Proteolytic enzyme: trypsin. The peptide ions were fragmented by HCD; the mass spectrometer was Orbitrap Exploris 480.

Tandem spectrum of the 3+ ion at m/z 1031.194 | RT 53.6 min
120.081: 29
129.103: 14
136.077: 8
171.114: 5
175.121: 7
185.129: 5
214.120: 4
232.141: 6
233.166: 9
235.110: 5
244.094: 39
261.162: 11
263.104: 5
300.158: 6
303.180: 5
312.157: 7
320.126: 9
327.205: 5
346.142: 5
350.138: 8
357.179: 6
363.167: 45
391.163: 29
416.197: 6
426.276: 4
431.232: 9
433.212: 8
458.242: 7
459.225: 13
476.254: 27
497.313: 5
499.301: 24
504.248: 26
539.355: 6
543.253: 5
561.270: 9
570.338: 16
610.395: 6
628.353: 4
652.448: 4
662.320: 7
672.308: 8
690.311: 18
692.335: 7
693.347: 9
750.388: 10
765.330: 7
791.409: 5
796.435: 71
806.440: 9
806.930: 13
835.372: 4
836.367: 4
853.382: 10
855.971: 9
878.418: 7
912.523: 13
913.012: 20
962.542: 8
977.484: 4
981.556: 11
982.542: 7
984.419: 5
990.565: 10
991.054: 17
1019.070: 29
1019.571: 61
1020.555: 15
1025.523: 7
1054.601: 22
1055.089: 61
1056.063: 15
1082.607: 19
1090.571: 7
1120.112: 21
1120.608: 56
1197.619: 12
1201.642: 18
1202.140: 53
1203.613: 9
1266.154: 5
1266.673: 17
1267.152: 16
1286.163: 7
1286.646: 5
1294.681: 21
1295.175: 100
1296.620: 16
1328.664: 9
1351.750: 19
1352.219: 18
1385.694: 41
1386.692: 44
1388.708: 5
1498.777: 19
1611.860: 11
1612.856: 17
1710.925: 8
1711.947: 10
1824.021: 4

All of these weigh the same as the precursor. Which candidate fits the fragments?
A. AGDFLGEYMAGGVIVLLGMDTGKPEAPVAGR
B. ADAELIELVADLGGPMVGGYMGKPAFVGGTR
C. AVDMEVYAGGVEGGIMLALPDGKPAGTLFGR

The answer is A. Matched fragment ions of the b and y series: 33 for A, 2 for B and 3 for C.

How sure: 99%
Peak annotations:
120.081: immonium F
136.077: immonium Y
171.114: int(LG)
175.121: y1
214.120: int(GGV)
232.141: y2
233.166: int(FL-CO)
235.110: int(DF-CO)
244.094: b3
261.162: int(FL)
263.104: int(DF)
300.158: int(LGE)
303.180: y3
320.126: int(GDF)
327.205: int(GGVI)
350.138: int(GEY)
363.167: a4
391.163: b4
433.212: int(GDFL)
476.254: a5
499.301: y5
504.248: b5
543.253: b6-H2O
561.270: b6
570.338: y6
662.320: a7
672.308: b7-H2O
690.311: b7
693.347: y14++
796.435: y8
806.440: y16++
835.372: b8-H2O
853.382: b8
855.971: y17++
912.523: y18++
981.556: y10
984.419: b9
990.565: y20++
1019.070: y21++
1019.571: y21++ M+1
1025.523: precursor-NH3+++
1054.601: y22++
1082.607: y11
1120.112: y23++
1120.608: y23++ M+1
1197.619: y12
1201.642: y24++
1266.154: y25++
1286.163: y26-NH3++
1294.681: y26++
1328.664: y13
1385.694: y14
1386.692: b28-NH3++
1498.777: y15
1611.860: y16
1612.856: y16 M+1
1710.925: y17
1824.021: y18